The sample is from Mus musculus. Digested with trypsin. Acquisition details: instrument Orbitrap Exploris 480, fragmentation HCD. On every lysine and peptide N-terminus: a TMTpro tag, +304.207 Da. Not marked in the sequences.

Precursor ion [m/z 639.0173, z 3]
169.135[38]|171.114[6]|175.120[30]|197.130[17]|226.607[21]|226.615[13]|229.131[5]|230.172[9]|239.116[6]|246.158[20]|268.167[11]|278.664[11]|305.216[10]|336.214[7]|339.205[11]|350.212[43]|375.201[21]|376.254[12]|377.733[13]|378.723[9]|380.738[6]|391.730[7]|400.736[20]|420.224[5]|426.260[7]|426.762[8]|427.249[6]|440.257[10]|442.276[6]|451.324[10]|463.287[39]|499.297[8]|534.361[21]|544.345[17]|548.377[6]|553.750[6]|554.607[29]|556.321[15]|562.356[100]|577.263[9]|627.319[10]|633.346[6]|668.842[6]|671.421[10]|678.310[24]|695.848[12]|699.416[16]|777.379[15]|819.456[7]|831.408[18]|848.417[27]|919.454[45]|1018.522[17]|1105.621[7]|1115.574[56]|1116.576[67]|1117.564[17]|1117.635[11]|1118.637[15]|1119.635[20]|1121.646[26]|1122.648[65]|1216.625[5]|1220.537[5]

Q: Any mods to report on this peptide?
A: None.

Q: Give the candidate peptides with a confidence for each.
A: ASVHTPVAAVTSDEAR
Confidence: 0.99

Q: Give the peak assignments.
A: internal PV-CO (169.14), internal VA (171.11), y1 (175.12), internal PV (197.13), y2-NH3 (229.13), internal HT (239.12), y2 (246.16), internal PVA (268.17), whole tag (305.22), internal PVAA (339.21), b4++ (350.21), y3 (375.20), b1 (376.25), b5-H2O++ (391.73), b5++ (400.74), b6-H2O++ (440.26), b2 (463.29), a3 (534.36), b3-H2O (544.35), b3 (562.36), y5 (577.26), parent-NH3+++ (633.35), a4 (671.42), y6 (678.31), b4 (699.42), y7 (777.38), y8 (848.42), y9 (919.45), y10 (1018.52), y11 (1115.57), y11 isotope (1116.58), y12 (1216.63)

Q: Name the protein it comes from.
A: Arf-GAP with coiled-coil, ANK repeat and PH domain-containing protein (Acap2, A0A338P6P6), residues 544 to 559.

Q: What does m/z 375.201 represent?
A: Identity of m/z 375.201: y3 - the last 3 residues (EAR), charge 1+.